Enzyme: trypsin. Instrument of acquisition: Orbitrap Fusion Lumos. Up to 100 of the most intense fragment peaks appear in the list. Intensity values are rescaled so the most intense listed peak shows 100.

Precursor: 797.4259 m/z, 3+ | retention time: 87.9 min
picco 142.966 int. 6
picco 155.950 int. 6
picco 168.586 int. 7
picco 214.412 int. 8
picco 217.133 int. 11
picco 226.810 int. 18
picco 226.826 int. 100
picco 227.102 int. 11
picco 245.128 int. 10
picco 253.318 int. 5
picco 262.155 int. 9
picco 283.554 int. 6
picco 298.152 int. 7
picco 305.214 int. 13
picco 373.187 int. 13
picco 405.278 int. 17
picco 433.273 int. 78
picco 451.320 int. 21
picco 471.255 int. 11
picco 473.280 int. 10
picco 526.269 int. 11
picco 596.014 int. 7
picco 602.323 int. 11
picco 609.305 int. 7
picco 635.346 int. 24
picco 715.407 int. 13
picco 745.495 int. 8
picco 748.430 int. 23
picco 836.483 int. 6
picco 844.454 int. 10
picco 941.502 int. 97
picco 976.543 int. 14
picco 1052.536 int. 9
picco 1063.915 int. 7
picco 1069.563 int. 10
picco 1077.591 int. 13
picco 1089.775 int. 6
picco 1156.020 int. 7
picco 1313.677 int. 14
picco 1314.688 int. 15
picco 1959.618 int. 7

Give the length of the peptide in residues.
It has 17 residues.

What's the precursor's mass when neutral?
Computed: 2389.256 Da. Method: (m/z − 1.00728) × 3.

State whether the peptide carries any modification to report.
Yep: a TMTpro tag on the N-terminus and oxidation on W2.

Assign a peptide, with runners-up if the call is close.
(tmtpro)-QW(ox)IIDTPFQPELENAIR [fairly confident]

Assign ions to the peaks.
ion	m/z
int(PF-CO)	217.133
int(PE)	227.102
int(PF)	245.128
cleaved tag	305.214
int(PFQ)	373.187
a1	405.278
b1	433.273
y8++	471.255
y4	473.280
y5	602.323
b2	635.346
y6	715.407
b3	748.430
y7	844.454
y8	941.502
b5	976.543
y9-NH3	1052.536
y9	1069.563
b6	1077.591
y11	1313.677
y11 M+1	1314.688

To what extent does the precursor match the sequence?
A theoretical m/z of 797.4274 puts the error at -1.8 ppm.

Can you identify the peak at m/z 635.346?
m/z 635.346 represents b2, namely the first 2 residues (QW), charge 1+.

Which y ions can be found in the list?
y4, y5, y6, y7, y8, y9 and y11.